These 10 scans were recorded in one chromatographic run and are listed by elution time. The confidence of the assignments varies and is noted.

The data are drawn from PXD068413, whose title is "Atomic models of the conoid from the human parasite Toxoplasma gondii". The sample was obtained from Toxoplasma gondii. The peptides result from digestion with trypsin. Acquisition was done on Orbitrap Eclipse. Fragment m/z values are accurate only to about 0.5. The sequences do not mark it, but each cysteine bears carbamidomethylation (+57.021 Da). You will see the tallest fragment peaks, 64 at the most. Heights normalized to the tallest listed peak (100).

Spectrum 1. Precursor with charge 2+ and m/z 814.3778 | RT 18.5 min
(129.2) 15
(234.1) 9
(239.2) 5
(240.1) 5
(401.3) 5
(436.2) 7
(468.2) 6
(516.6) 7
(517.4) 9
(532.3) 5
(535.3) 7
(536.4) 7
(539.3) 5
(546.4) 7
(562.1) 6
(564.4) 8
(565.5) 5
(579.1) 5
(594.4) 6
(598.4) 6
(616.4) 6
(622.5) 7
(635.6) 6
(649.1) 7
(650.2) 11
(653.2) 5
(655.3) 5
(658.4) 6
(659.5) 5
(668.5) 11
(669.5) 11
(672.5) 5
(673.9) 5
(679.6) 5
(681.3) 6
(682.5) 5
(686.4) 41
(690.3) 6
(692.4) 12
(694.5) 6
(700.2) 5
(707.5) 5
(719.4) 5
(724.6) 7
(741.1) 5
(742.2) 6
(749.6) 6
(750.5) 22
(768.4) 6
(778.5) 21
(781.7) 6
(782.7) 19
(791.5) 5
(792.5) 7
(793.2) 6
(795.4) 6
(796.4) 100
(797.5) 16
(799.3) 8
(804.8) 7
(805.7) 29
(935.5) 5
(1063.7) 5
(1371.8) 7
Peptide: KQDEGMFVQQSDSK with an M+1 precursor
How sure: 0.99
Lower-ranked matches: nothing close
Assignments: 234.1 [y2], 436.2 [y4], 564.4 [y5], 692.4 [y6], 791.5 [y7], 535.3 [y9++], 935.5 [b8], 1063.7 [b9], 129.2 [y1-H2O], 546.4 [y5-H2O], 239.2 [b2-H2O], 240.1 [b2-NH3], 672.5 [b6-NH3], 805.7 [precursor-NH3++]

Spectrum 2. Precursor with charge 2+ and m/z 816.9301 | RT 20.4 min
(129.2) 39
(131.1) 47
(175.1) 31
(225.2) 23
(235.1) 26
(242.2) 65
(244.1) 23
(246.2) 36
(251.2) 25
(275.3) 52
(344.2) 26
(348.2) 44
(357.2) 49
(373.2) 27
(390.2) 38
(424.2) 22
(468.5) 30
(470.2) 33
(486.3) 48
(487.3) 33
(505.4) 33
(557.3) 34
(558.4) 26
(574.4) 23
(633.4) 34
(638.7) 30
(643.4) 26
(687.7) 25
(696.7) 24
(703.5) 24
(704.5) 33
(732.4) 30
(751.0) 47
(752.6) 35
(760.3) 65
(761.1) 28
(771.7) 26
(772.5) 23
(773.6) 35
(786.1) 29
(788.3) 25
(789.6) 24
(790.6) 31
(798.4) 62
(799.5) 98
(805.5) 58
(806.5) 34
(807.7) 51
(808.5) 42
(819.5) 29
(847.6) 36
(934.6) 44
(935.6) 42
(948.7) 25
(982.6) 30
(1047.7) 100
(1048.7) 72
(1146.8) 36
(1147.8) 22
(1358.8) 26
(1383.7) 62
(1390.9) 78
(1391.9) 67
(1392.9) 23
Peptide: LQDEVLETAKDDKK with an M+1 precursor
How sure: 0.99
Lower-ranked matches: nothing close
Assignments: 275.3 [y2], 390.2 [y3], 505.4 [y4], 633.4 [y5], 704.5 [y6], 805.5 [y7], 934.6 [y8], 1047.7 [y9], 1146.8 [y10], 638.7 [y11++], 1390.9 [y12], 760.3 [y13++], 242.2 [b2], 357.2 [b3], 486.3 [b4], 129.2 [y1-H2O], 373.2 [y3-NH3], 225.2 [b2-NH3], 982.6 [b9-NH3], 807.7 [precursor-H2O++], 806.5 [y7 13C], 1048.7 [y9 13C], 1147.8 [y10 13C], 1391.9 [y12 13C]

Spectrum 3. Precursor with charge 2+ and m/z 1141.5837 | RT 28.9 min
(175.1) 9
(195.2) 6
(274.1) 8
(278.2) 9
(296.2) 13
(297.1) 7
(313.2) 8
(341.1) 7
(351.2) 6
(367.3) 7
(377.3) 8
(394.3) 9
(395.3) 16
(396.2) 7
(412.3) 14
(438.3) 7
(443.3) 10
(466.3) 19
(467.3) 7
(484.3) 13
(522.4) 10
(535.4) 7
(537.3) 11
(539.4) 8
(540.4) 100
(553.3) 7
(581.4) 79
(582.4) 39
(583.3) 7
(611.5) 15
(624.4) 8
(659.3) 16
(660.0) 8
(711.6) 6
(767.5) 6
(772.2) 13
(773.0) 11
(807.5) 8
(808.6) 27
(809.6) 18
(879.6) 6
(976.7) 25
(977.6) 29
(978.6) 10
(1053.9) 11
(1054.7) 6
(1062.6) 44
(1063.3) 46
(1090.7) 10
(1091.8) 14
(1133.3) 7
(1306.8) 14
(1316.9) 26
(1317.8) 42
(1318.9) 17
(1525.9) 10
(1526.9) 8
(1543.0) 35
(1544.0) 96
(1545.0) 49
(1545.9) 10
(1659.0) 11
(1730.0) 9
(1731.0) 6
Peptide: ASPPTVADPEPENPAPATHVKR with an M+1 precursor
How sure: 0.80
Lower-ranked matches: ASPPTVADPEPEN[Deamidated]PAPATHVKR (prob. 0.20)
Assignments (first sequence): 175.1 [y1], 539.4 [y4], 711.6 [y6], 808.6 [y7], 879.6 [y8], 976.7 [y9], 1090.7 [y10], 1316.9 [y12], 1543.0 [y14], 772.2 [y14++], 553.3 [b6], 624.4 [b7], 1062.6 [b11], 522.4 [y4-NH3], 1525.9 [y14-NH3], 535.4 [b6-H2O], 809.6 [y7 13C], 1526.9 [y14-NH3 13C]

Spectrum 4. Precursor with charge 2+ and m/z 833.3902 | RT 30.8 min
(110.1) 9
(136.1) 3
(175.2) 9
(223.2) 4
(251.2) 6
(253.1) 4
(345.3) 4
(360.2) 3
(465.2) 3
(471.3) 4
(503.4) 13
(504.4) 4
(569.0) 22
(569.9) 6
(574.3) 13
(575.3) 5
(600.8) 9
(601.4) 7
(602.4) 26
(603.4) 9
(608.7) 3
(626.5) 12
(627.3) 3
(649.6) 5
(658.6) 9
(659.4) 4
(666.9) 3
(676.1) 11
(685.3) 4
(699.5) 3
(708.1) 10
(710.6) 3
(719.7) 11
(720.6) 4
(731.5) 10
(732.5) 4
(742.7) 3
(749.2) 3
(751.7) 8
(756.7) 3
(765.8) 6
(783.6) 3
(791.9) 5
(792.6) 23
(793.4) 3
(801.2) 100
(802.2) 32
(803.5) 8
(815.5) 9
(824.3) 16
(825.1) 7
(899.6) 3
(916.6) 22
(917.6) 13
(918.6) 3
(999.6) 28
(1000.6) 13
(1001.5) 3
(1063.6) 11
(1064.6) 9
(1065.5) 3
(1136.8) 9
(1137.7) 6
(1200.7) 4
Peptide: YSVDHM[Oxidation]NAEVGSIAR with an M+1 precursor
How sure: 0.99
Lower-ranked matches: nothing close
Assignments: 175.2 [y1], 503.4 [y5], 731.5 [y7], 916.6 [y9], 1063.6 [y10], 1200.7 [y11], 600.8 [y11++], 658.6 [y12++], 708.1 [y13++], 751.7 [y14++], 251.2 [b2], 465.2 [b4], 749.2 [b6], 899.6 [y9-NH3], 223.2 [a2], 574.3 [a5], 602.4 [b5 or y6], 110.1 [imm(H)], 504.4 [y5 13C], 732.5 [y7 13C], 917.6 [y9 13C], 1064.6 [y10 13C]

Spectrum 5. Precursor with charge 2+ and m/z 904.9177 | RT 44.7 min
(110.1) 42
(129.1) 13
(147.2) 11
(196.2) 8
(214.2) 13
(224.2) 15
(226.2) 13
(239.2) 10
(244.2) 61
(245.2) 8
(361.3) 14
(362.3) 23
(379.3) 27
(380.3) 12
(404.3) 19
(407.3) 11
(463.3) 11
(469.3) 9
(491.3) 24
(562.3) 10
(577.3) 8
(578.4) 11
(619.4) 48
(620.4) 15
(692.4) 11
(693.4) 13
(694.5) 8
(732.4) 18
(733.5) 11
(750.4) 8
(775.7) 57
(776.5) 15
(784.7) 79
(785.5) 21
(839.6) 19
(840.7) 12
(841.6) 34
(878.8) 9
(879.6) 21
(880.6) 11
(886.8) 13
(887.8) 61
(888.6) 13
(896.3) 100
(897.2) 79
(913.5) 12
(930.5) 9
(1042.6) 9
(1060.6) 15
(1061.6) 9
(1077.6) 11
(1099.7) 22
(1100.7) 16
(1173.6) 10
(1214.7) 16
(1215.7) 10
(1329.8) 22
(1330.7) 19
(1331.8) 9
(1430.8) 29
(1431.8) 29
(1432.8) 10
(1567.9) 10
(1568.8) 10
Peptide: QLHTDN[Deamidated]GYFIGASCPK
How sure: 0.98
Lower-ranked matches: nothing close
Assignments: 147.2 [y1], 244.2 [y2], 404.3 [y3], 491.3 [y4], 562.3 [y5], 619.4 [y6], 732.4 [y7], 879.6 [y8], 1042.6 [y9], 1099.7 [y10], 1214.7 [y11], 1329.8 [y12], 1430.8 [y13], 1567.9 [y14], 784.7 [y14++], 379.3 [b3], 930.5 [b8], 1077.6 [b9], 129.1 [y1-H2O], 226.2 [y2-H2O], 224.2 [b2-H2O], 361.3 [b3-H2O], 362.3 [b3-NH3], 463.3 [b4-NH3], 577.3 [b5-H2O], 578.4 [b5-NH3], 692.4 [b6-H2O], 693.4 [b6-NH3], 750.4 [b7-NH3], 913.5 [b8-NH3], 1060.6 [b9-NH3], 1173.6 [b10-NH3], 214.2 [a2], 896.3 [precursor-H2O++], 110.1 [imm(H)], 620.4 [y6 13C], 880.6 [y8 13C], 1061.6 [b9-NH3 13C], 1100.7 [y10 13C], 1215.7 [y11 13C], 1330.7 [y12 13C], 1431.8 [y13 13C], 1568.8 [y14 13C]

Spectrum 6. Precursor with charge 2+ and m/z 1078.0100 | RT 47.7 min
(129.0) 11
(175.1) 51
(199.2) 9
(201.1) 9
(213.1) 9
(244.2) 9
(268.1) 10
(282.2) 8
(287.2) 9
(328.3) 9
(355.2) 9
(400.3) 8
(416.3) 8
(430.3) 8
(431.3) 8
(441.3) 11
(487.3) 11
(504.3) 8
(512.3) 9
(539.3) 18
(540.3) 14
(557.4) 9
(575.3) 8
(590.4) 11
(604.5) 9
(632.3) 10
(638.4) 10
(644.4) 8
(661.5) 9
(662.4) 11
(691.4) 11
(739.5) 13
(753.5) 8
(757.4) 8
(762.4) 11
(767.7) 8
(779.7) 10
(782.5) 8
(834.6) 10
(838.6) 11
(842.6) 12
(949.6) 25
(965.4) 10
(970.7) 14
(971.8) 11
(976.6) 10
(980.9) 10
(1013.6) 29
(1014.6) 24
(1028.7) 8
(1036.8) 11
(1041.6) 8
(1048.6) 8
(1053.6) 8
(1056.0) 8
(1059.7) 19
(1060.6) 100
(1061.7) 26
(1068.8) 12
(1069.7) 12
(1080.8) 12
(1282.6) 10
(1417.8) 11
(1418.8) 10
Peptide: NSPTSYSTCSVKPNLSQAVN with an M+1 precursor
How sure: 0.85
Lower-ranked matches: nothing close
Assignments: 431.3 [y4], 842.6 [y8], 970.7 [y9], 1069.7 [y10], 1417.8 [y13], 834.6 [y15++], 400.3 [b4], 487.3 [b5], 838.6 [b8], 762.4 [b14++], 282.2 [b3-NH3], 632.3 [b6-H2O], 1068.8 [precursor-H2O++], 971.8 [y9 13C], 1418.8 [y13 13C]

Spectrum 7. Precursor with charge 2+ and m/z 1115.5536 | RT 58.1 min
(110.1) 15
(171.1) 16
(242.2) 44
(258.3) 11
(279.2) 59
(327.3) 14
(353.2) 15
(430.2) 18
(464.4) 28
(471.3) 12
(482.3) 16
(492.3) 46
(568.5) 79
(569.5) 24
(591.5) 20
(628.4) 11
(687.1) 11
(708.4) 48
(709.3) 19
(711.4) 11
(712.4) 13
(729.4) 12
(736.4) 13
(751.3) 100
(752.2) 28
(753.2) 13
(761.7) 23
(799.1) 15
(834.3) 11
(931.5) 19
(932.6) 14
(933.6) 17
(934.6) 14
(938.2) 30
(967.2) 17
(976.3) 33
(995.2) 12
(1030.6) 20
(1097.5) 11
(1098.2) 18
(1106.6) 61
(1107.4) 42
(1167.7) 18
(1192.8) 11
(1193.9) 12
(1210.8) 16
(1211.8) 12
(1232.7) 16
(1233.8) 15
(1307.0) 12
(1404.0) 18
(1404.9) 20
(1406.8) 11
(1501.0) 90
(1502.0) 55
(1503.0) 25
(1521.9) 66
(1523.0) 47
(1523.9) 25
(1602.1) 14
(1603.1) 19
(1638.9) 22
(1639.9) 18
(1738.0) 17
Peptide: VAAIHVDQYGRPVDPSTGSPY with an M+1 precursor
How sure: 0.99
Lower-ranked matches: nothing close
Assignments: 279.2 [y2], 708.4 [y7], 1232.7 [y12], 1638.9 [y15], 1738.0 [y16], 938.2 [y17++], 171.1 [b2], 242.2 [b3], 492.3 [b5], 591.5 [b6], 1210.8 [b11], 1406.8 [b13], 1521.9 [b14], 761.7 [b14++], 976.3 [b19++], 1192.8 [b11-H2O], 327.3 [a4], 464.4 [a5], 110.1 [imm(H)], 709.3 [y7 13C], 1211.8 [b11 13C], 1233.8 [y12 13C], 1523.0 [b14 13C], 1639.9 [y15 13C]

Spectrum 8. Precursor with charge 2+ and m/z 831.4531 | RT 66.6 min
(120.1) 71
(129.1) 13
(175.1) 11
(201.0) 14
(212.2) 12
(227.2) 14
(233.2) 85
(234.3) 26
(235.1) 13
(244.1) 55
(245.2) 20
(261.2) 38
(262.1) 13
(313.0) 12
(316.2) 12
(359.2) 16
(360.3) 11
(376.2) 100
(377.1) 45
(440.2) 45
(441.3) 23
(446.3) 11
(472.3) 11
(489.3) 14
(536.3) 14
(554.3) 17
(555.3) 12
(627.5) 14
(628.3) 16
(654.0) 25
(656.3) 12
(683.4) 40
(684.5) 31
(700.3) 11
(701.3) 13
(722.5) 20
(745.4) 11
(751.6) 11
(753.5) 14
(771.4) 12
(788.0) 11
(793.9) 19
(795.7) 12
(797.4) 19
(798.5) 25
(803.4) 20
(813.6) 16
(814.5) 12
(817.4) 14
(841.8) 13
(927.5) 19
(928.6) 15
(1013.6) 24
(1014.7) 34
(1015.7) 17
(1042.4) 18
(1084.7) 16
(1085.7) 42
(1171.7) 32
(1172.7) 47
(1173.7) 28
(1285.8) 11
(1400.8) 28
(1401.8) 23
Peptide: AGTM[Oxidation]LVEVQGGLLAASK with an M+1 precursor
How sure: 0.99
Lower-ranked matches: nothing close
Assignments: 376.2 [y4], 489.3 [y5], 1171.7 [y12], 795.7 [y16++], 129.1 [b2], 817.4 [b8], 1172.7 [b12], 1285.8 [b13], 212.2 [b3-H2O], 700.3 [b7-H2O], 927.5 [b9-H2O], 1042.4 [b11-NH3], 359.2 [b4-H2O or y4-NH3], 1173.7 [b12 13C]

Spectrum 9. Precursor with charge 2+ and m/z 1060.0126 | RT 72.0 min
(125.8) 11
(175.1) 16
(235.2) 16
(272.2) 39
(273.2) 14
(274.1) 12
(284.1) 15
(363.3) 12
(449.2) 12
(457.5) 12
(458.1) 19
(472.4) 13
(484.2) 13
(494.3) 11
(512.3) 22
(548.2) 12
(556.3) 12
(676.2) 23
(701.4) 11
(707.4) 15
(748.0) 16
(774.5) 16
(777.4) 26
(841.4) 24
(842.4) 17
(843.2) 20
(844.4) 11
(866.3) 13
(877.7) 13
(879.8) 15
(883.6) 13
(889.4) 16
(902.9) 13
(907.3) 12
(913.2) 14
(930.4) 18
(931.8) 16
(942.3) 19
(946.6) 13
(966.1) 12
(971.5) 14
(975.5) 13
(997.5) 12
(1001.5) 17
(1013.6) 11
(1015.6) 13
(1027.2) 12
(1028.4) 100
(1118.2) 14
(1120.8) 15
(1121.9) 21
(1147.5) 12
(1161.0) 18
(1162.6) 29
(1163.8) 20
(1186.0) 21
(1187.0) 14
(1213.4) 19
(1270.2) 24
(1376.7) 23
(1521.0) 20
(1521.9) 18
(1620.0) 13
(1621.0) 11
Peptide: VEASLVGSTLSEGN[Deamidated]SSVYYR
How sure: 0.85
Lower-ranked matches: nothing close
Assignments: 175.1 [y1], 774.5 [y6], 889.4 [y7], 946.6 [y8], 1162.6 [y10], 1376.7 [y12], 1620.0 [y15], 484.2 [y3-NH3], 272.2 [a3], 472.4 [a5], 1163.8 [y10 13C], 1621.0 [y15 13C]

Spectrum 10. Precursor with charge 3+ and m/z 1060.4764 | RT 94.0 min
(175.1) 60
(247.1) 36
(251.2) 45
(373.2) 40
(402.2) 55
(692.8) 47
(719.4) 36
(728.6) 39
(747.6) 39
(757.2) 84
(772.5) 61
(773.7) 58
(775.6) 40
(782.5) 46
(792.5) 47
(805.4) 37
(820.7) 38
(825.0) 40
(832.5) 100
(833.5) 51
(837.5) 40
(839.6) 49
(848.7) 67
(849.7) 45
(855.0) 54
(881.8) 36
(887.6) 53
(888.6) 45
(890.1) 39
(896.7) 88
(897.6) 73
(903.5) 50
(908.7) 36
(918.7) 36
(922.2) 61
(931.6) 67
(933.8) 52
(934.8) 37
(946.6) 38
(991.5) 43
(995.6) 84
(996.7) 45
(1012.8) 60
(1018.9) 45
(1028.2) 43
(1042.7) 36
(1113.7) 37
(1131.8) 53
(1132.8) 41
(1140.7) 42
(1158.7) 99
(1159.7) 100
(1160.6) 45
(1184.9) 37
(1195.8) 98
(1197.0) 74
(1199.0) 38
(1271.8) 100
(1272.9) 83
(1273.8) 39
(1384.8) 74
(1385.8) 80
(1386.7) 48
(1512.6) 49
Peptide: no reliable match